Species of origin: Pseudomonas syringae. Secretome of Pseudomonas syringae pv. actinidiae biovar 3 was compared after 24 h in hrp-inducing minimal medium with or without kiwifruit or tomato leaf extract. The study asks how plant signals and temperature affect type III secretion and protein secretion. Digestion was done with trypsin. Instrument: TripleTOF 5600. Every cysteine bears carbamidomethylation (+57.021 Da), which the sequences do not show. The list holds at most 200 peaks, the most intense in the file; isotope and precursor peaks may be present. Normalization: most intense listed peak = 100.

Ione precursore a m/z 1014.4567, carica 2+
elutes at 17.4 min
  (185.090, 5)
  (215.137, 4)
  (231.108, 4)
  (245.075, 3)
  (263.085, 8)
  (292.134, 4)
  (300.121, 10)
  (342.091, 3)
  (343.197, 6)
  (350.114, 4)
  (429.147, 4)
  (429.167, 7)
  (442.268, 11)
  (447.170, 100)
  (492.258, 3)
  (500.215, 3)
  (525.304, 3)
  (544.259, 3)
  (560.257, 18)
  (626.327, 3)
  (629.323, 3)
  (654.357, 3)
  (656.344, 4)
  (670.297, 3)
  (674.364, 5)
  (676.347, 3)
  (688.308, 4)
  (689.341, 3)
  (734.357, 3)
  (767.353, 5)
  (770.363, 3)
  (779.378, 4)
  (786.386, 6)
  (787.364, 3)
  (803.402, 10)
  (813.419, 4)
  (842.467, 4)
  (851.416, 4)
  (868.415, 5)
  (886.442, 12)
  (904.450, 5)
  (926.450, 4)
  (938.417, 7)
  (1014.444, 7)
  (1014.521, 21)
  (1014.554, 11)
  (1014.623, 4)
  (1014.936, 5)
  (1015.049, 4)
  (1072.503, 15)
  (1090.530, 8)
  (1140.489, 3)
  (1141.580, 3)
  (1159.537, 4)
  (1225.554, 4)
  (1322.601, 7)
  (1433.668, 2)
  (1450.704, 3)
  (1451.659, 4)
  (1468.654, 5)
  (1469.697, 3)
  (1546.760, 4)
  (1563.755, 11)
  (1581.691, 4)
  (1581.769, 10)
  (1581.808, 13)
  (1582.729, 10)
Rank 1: TLQVMTETWSYQLPSDE
Confidence: very likely
Mods: none
Formula: C89H134N20O32S
Calculated mass: 2026.9194 Da
Mass error: -10.1 ppm
Backbone bonds with an ion: 12 of 16
Precursor neutral mass: 2026.899 Da
Stretches of unproven order: T1-L2, M5-T6, S10-Y11, D16-E17
Peak annotations: 215.137 is b2, 245.075 is y2-H2O, 263.085 is y2, 300.121 is internal-PSD, 343.197 is b3, 350.114 is y3, 429.167 is y4-H2O, 442.268 is b4, 447.170 is y4, 560.257 is y5, 656.344 is b6-H2O, 670.297 is y6-H2O, 674.364 is b6, 688.308 is y6, 786.386 is b7-NH3, 803.402 is b7, 886.442 is b8-H2O, 904.450 is b8, 938.417 is y8, 1072.503 is b9-H2O, 1090.530 is b9, 1159.537 is b10-H2O, 1225.554 is y10, 1322.601 is b11-H2O, 1451.659 is b12-NH3, 1468.654 is b12, 1563.755 is b13-H2O, 1581.769 is b13